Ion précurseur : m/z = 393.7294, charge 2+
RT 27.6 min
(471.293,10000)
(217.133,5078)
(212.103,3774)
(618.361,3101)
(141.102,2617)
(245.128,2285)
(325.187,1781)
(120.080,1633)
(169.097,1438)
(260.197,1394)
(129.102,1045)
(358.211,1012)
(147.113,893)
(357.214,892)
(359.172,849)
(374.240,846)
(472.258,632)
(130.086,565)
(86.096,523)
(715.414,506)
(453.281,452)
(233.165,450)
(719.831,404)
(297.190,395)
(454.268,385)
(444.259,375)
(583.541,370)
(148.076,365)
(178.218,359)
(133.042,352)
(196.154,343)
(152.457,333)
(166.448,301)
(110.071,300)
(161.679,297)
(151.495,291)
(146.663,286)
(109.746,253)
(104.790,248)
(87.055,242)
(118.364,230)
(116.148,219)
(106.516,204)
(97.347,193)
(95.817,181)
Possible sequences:
- APFPNLK - 99%
PTMs: none | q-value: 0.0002 | Source protein: 2-keto-3-deoxy-phosphogluconate aldolase (Fjoh_0670, A5FM63) | Taxon: Flavobacterium johnsoniae | Order not shown by the fragments: none
Peak labels:
imm. L/I: 86.096
imm. N: 87.055
imm. F: 120.080
y1-H2O: 129.102
y1-NH3: 130.086
a2: 141.102
y1: 147.113
b2: 169.097
PN internal: 212.103
PF-CO internal: 217.133
PF internal: 245.128
y2: 260.197
PNL internal: 325.187
y3-NH3: 357.214
y6++: 358.211
FPN internal: 359.172
y3: 374.240
y4-H2O: 453.281
y4-NH3: 454.268
y4: 471.293
FPNL internal: 472.258
y5: 618.361
y6: 715.414

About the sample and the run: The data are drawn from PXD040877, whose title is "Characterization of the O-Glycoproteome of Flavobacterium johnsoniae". Species of origin: Flavobacterium johnsoniae UW101. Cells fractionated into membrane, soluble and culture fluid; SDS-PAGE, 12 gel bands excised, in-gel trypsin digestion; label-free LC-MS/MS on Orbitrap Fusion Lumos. Recorded for this sample: strain: UW101; extract: SDS-PAGE gel bands, trypsin digest. The sample was digested using trypsin. Spectrometer: Orbitrap Fusion Lumos.